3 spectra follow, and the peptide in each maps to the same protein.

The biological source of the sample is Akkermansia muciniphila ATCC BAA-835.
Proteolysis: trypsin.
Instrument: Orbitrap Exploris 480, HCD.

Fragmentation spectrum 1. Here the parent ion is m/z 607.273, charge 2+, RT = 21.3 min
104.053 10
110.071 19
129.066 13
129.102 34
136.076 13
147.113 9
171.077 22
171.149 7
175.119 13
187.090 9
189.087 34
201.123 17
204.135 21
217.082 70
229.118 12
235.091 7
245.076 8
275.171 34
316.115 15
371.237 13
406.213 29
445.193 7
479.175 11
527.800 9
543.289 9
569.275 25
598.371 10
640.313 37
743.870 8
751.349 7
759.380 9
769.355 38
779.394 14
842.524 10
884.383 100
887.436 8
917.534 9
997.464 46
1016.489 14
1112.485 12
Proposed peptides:
#1 TDIDEAYMAGK, probability 0.99
Explained peaks: 147.113 is y1; 204.135 is y2; 275.171 is y3; 406.213 is y4; 569.275 is y5; 640.313 is y6; 769.355 is y7; 884.383 is y8; 997.464 is y9; 1112.485 is y10; 217.082 is b2; 445.193 is b4; 129.102 is y1-H2O; 751.349 is y7-H2O; 189.087 is a2; 129.066 is internal AG; 201.123 is internal DI-CO; 229.118 is internal DI; 245.076 is internal DE; 316.115 is internal DEA; 479.175 is internal DEAY; 104.053 is Imm-M; 136.076 is Imm-Y

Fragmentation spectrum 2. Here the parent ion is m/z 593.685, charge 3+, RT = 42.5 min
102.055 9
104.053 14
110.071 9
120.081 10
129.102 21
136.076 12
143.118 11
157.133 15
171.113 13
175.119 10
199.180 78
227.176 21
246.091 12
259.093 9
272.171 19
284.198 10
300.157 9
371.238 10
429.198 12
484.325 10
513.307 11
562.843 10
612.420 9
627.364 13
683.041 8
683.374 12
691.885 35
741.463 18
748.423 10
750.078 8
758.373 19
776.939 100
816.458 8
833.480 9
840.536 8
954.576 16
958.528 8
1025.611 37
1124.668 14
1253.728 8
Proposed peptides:
#1 LIGLEEVANVEKLVPR, probability 0.99
Explained peaks: 175.119 is y1; 272.171 is y2; 371.238 is y3; 484.325 is y4; 612.420 is y5; 741.463 is y6; 840.536 is y7; 954.576 is y8; 1025.611 is y9; 513.307 is y9++; 1124.668 is y10; 562.843 is y10++; 1253.728 is y11; 627.364 is y11++; 691.885 is y12++; 748.423 is y13++; 776.939 is y14++; 833.480 is y15++; 227.176 is b2; 284.198 is b3; 683.374 is y12-NH3++; 199.180 is a2; 143.118 is internal IG-CO; 171.113 is internal IG; 259.093 is internal EE; 300.157 is internal GLE; 429.198 is internal GLEE; 102.055 is Imm-E

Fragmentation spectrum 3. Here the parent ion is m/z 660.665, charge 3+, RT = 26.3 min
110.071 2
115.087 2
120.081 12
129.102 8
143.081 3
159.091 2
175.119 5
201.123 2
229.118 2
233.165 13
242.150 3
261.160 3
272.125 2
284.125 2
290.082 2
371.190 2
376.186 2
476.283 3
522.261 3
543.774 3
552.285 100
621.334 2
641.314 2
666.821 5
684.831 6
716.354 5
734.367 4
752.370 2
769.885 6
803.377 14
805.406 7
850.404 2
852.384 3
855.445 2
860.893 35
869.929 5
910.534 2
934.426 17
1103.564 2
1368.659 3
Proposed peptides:
#1 AAVEAAVSGQTDKMVAFER, probability 0.99
Explained peaks: 175.119 is y1; 522.261 is y4; 621.334 is y5; 752.370 is y6; 641.314 is y11++; 1368.659 is y12; 684.831 is y12++; 734.367 is y13++; 769.885 is y14++; 805.406 is y15++; 869.929 is y16++; 143.081 is b2; 242.150 is b3; 371.190 is b4; 115.087 is a2; 272.125 is internal EAA; 120.081 is Imm-F

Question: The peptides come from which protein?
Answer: Pyrophosphate--fructose 6-phosphate 1-phosphotransferase (pfp, B2UM45).

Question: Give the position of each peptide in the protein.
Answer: TDIDEAYMAGK (307-317), AAVEAAVSGQTDKMVAFER (318-336), LIGLEEVANVEKLVPR (349-364).

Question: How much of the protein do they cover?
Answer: Residues covered: 46; residues in the protein: 414; coverage: 11%.